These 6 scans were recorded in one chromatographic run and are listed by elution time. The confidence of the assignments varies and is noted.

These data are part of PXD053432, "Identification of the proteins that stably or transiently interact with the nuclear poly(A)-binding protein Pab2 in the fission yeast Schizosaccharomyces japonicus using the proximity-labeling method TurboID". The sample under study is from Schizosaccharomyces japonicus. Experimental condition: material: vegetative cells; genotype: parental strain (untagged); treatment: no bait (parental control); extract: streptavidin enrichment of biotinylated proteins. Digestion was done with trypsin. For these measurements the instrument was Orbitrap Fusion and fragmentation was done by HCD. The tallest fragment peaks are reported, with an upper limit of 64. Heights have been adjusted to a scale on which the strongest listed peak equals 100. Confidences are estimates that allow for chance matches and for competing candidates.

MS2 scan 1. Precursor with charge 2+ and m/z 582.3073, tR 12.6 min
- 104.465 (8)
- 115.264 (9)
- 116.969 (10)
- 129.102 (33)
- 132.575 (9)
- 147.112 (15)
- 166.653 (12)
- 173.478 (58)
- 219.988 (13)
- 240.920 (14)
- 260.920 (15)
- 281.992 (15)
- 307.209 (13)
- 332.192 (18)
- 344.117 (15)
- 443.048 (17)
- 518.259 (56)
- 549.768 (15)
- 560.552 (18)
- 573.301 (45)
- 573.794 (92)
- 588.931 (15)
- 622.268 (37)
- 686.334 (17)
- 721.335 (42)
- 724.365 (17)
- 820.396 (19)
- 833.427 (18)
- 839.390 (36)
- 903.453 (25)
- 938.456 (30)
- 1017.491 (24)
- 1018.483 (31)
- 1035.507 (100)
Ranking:
  KPVDQYTANK | near certain, 99%
Modifications: none; Mass error: +1.6 ppm; Bonds covered: 7 of 9; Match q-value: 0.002; From protein: But2 family protein But2 (but2, B6JZ24)
Matched peaks:
129.102	y1-H2O
147.112	y1
307.209	b3-H2O
332.192	y3
518.259	y9²⁺
573.301	prec-H2O²⁺
573.794	prec-NH3²⁺
724.365	y6
839.390	y7
903.453	b8
938.456	y8
1017.491	b9
1018.483	y9-NH3
1035.507	y9

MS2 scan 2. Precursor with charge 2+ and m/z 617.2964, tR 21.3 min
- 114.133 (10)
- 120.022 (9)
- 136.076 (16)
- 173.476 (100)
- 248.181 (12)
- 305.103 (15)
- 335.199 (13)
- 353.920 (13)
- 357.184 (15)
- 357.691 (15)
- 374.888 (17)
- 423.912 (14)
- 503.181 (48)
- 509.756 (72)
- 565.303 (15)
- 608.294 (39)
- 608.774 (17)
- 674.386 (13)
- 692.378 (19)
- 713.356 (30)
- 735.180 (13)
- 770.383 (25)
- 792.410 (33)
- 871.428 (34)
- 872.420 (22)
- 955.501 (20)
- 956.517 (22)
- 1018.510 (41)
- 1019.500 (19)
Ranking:
  QSFTGPPENTR | likely, 75%
  anything else | long shot, 25%
Matched peaks:
357.184	y6²⁺
509.756	y9²⁺
608.294	prec-H2O²⁺
608.774	prec-NH3²⁺
713.356	y6
770.383	y7
871.428	y8
1018.510	y9

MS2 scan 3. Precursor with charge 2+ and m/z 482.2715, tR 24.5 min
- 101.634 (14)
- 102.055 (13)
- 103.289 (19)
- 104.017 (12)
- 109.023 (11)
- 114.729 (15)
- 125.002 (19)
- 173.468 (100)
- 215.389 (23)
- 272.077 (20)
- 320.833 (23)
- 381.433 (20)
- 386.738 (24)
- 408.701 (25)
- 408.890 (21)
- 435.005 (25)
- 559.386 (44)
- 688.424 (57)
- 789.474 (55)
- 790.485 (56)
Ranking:
  SSTESVLIK | very likely, 85%
  anything else | long shot, 15%
Modifications: none; Mass error: +0.0 ppm; Bonds covered: 3 of 8; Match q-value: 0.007; From protein: T-complex protein 1 subunit alpha (cct1, B6JW40)
Matched peaks:
102.055	E immonium
559.386	y5
688.424	y6
789.474	y7

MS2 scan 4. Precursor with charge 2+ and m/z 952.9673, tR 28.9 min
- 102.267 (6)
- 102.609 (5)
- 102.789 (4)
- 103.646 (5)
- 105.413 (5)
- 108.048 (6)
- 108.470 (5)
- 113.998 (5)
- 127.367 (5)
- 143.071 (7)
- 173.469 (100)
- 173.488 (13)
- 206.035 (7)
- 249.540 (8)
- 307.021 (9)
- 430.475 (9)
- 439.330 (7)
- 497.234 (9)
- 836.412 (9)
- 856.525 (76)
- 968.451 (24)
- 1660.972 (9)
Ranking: unknown

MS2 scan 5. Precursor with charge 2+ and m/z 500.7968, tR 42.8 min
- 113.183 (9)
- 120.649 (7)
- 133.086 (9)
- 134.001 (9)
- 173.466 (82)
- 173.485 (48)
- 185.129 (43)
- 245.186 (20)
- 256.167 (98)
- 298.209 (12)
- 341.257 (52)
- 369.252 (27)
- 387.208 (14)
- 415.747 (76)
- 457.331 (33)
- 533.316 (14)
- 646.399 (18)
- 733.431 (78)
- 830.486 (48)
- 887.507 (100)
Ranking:
  IGPSIC(cam)LLK | near certain, 98%
Modifications: carbamidomethylation on C6; Mass error: +0.4 ppm; Bonds covered: 5 of 8; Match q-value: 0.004; From protein: Orotidine 5'-phosphate decarboxylase (ura4, B6K3I0)
Matched peaks:
387.208	int(IC(cam)L)
415.747	y7²⁺
533.316	y4
646.399	y5
733.431	y6
830.486	y7
887.507	y8

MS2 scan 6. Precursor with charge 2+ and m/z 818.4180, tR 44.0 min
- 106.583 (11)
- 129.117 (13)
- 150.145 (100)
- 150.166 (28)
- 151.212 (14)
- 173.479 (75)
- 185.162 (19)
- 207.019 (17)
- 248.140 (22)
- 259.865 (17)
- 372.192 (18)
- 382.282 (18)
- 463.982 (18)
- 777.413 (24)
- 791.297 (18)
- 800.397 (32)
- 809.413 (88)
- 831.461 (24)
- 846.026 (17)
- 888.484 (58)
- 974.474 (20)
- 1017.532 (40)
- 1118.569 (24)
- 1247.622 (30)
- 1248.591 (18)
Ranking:
  QFLETEGPVLM(ox)EVK | very likely, 90%
Modifications: oxidation on M11; Mass error: -0.7 ppm; Bonds covered: 5 of 13; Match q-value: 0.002; From protein: Acetolactate synthase (ilv1, B6K5L0)
Matched peaks:
248.140	a2
372.192	b3-NH3
809.413	prec-H2O²⁺
831.461	y7
888.484	y8
1017.532	y9
1118.569	y10
1247.622	y11